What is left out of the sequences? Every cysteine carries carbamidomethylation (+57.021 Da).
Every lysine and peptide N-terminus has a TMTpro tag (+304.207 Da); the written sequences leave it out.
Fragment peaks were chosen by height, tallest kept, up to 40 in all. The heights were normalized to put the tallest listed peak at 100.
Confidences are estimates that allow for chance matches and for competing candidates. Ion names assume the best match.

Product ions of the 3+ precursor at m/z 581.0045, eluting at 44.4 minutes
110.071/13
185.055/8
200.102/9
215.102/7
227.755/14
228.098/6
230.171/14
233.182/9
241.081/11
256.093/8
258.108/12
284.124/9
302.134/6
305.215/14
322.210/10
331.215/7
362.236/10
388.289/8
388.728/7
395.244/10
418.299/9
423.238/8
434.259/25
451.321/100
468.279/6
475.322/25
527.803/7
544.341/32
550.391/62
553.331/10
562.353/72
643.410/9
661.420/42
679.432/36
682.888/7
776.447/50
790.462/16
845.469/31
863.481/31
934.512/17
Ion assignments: internal-AQ = 200.10 | internal-VD = 215.10 | internal-QE = 258.11 | internal-SVD-H2O = 284.12 | internal-SVD = 302.13 | cleaved tag = 305.22 | y3-H2O^2 = 331.22 | b1 = 362.24 | y4-H2O^2 = 395.24 | y1 = 451.32 | b2 = 475.32 | b3-H2O = 544.34 | y2 = 550.39 | b3 = 562.35 | b4-H2O = 643.41 | b4 = 661.42 | y3 = 679.43 | b5 = 776.45 | y4-NH3 = 790.46 | b6-H2O = 845.47 | b6 = 863.48 | b7 = 934.51
Proposed peptides:
1. GLSVDSAQEVK: 99%
Precursor error: +0.1 ppm
Matched intensity: 77%
Cleavages seen: 10 of 10
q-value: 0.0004
Protein: Transformation/transcription domain-associated protein (TRRAP, Q9Y4A5)
Position in protein: 2049-2059
Taxon: Homo sapiens
Measured neutral mass: 1739.992 Da
Order taken from the database: none

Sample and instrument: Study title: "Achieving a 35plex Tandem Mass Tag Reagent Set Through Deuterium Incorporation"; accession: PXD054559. The material is from Homo sapiens. Sample details: material: cells. Digestion was done with trypsin. Peptides were fragmented with HCD.